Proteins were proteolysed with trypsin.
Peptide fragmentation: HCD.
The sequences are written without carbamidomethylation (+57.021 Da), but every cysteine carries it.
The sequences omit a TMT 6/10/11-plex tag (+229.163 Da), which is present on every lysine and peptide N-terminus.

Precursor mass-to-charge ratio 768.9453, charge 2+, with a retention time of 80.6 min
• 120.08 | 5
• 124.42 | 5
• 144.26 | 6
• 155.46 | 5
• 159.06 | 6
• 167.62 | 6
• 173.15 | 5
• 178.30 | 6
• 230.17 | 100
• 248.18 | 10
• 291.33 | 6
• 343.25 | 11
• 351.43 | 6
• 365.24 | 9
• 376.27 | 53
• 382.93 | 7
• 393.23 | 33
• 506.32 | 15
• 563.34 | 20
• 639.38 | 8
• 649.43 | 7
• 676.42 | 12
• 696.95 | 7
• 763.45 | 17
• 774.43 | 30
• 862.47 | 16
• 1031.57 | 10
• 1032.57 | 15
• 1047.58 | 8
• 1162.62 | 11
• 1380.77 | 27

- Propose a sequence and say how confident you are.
  YLGLSPWDK
Est. probability: 99%
Competing matches: none found

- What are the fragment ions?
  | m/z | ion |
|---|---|
| 376.27 | y1 |
| 774.43 | y4 |
| 1031.57 | y7 |
| 393.23 | b1 |
| 506.32 | b2 |
| 563.34 | b3 |
| 676.42 | b4 |
| 763.45 | b5 |
| 365.24 | a1 |
| 230.17 | cleaved tag |

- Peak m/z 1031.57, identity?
  That peak, m/z 1031.57, is y7: the last 7 residues (GLSPWDK), charge 1+.

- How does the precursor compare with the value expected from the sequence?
  A theoretical m/z of 768.9450 puts the error at +0.4 ppm.